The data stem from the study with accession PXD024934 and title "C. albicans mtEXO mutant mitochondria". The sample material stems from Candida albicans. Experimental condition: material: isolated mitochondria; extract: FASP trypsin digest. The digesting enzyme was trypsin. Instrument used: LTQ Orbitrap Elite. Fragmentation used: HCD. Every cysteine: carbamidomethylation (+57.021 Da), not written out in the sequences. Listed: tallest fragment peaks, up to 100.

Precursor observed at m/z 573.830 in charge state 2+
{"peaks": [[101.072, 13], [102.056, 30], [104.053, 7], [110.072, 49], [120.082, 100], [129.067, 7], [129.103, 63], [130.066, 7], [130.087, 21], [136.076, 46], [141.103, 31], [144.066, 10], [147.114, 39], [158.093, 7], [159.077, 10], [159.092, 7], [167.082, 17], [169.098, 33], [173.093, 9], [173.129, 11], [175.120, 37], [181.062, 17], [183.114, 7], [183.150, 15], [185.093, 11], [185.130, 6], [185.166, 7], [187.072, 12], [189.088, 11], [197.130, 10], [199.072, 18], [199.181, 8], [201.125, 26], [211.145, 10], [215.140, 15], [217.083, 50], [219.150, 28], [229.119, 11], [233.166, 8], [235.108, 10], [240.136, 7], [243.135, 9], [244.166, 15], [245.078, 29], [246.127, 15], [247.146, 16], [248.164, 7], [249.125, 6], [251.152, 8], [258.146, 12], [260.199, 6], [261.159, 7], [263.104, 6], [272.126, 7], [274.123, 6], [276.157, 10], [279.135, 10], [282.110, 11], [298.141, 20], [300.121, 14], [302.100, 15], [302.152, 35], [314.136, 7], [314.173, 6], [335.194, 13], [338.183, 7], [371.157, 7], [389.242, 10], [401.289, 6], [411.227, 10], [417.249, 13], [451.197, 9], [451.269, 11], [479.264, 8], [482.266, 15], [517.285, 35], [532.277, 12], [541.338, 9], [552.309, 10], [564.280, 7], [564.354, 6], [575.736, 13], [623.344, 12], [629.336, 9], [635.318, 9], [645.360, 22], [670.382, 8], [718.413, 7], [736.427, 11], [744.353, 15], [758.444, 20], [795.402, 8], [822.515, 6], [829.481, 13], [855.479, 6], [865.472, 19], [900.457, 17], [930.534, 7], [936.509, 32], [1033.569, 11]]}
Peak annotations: 129.103 = y1-H2O, 136.076 = imm(Y), 147.114 = y1, 517.285 = y9++, 936.509 = y8, 102.056 = imm(E), 130.087 = y1-NH3, 865.472 = y7, 183.150 = a2, 623.344 = y5, 258.146 = y2-H2O, 736.427 = y6, 1033.569 = y9, 411.227 = b4, 552.309 = y4, 211.145 = b2, 276.157 = y2, 389.242 = y3, 718.413 = y6-H2O
First choice: IPAELAYLEK (fairly high, 90%)
Modifications: none
Chemical formula: C54H87N11O16
Share of listed intensity explained: 26%
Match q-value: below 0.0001
Species: Candida albicans
Observed mass: 1145.645 Da
Residues the ladder does not order: none
Further peaks fit a co-eluting peptide: DTTALLDIER, charge 2, m/z 573.81; its peaks: 175.120 = y1, 217.083 = b2, 417.249 = y3, 532.277 = y4, 645.360 = y5, 758.444 = y6, 829.481 = y7, 930.534 = y8